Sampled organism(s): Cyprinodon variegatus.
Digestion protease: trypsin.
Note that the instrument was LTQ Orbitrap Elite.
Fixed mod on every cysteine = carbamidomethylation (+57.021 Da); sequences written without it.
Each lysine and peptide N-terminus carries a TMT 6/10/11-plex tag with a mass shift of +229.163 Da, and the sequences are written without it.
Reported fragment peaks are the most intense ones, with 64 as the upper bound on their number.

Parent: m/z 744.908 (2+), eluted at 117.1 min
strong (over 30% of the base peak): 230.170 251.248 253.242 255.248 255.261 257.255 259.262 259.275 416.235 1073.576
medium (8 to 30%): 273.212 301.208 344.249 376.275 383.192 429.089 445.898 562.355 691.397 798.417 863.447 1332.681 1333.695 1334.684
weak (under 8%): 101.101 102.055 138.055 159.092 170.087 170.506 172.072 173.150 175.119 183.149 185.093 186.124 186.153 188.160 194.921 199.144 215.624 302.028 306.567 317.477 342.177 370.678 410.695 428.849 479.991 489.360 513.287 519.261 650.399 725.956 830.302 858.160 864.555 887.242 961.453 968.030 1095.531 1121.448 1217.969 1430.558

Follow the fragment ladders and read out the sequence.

Taking the precursor at m/z 744.908 with its charge of 2+, we get a neutral mass of 1487.801 Da.

The y-ion series, read from the C-terminus, with a start of 19.018 (water plus a proton):
y1 376.275: +357.257 = K(+229.16)
y2 562.355: +186.080 = W
y3 691.397: +129.042 = E
y5 863.447: +172.050 = a gap that fits D + G (order open)
y7 1073.576: +210.129 = a gap that fits L/I + P (order open)
Taking the last y ion from MH+ leaves 415.23 = a gap that fits W, or A + D, or E + G, after taking off the terminal +229.16 (order open)

The b series goes from the N-terminus, and its starting value is a proton (1.007):
b1 301.208: +300.201 = A with the terminal +229.16
b2 416.235: +115.027 = D
b3 513.287: +97.052 = P
b 798.417: +285.130 = a gap that fits E + R, or V + W (order open)
Difference between MH+ less water and the last b ion: 672.38 = an unresolved gap

Across the two ladders, b 513.287 to the complement of y 863.447: 113.08 = L/I

Sequence with mass gaps: ADPL{172.050}EWK. Any L could be I.

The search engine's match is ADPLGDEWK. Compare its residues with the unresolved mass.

GD accounts for the 172.050 gap (calc. 172.048).
The whole peptide comes to 1487.803 Da, against 1487.801 measured.

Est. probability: 0.99
Ions assigned:
y1: 376.28
y2: 562.36
y3: 691.40
y5: 863.45
y7: 1073.58
b1: 301.21
b2: 416.24
b3: 513.29
b6: 798.42
b8-H2O: 1095.53
a1: 273.21
int. DPLG: 383.19
immonium E: 102.06
immonium W: 159.09
whole tag: 230.17